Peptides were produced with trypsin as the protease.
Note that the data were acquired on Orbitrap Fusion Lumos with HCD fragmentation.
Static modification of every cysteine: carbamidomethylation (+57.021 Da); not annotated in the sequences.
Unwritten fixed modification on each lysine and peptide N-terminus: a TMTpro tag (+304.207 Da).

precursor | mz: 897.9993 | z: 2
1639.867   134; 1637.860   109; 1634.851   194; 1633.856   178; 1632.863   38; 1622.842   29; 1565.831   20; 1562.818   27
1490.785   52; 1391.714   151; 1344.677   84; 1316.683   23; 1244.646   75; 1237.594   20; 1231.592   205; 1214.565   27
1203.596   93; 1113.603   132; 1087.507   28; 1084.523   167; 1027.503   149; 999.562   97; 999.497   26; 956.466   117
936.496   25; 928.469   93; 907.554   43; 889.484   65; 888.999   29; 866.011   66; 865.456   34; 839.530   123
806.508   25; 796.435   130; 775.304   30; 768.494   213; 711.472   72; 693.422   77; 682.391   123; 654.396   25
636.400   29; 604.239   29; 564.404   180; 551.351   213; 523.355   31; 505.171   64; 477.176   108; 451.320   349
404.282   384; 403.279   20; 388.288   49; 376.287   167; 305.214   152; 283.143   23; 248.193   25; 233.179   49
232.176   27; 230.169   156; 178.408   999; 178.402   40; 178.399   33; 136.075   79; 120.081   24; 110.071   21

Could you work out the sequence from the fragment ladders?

The precursor ion at m/z 897.9993 carries charge 2+, so its neutral mass is 1793.984 Da.

We read the y series from the C-terminus, starting from water plus a proton (19.018):
y1 451.320: +432.302 = K(+304.21)
y2 564.404: +113.084 = L/I
y3 711.472: +147.068 = F
y4 768.494: +57.022 = G
y5 839.530: +71.036 = A
y6 999.562: +160.032 = C(+57.02)
y7 1113.603: +114.041 = N
y8 1244.646: +131.043 = M
y9 1391.714: +147.068 = F
Beyond the last y ion, up to the whole peptide (MH+): 403.28 = V with the terminal +304.21

In the b series, reading runs from the N-terminus and begins at a proton (1.007):
b1 404.282: +403.275 = V with the terminal +304.21
b2 551.351: +147.069 = F
b3 682.391: +131.040 = M
b4 796.435: +114.044 = N
b5 956.466: +160.031 = C(+57.02)
b6 1027.503: +71.037 = A
b7 1084.523: +57.020 = G
b8 1231.592: +147.069 = F
b9 1344.677: +113.085 = L/I
Step from the last b ion to MH+ less water: 432.30 = K(+304.21)

Peptide match VFMNCAGFLK; calc. mass 1793.982 Da. The mass differences alone cannot distinguish L from I.

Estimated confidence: 0.99
Peak identities: Imm-F (120.081), whole tag (305.214), a1 (376.287), b1 (404.282), y1 (451.320), a2 (523.355), b2 (551.351), y2 (564.404), a3 (654.396), b3 (682.391), y3 (711.472), y4 (768.494), b4 (796.435), y5 (839.530), p-H2O^2 (888.999), p-NH3^2 (889.484), a5 (928.469), b5 (956.466), y6 (999.562), b6 (1027.503), b7 (1084.523), y7 (1113.603), a8 (1203.596), b8-NH3 (1214.565), b8 (1231.592), y8 (1244.646), a9 (1316.683), b9 (1344.677), y9 (1391.714)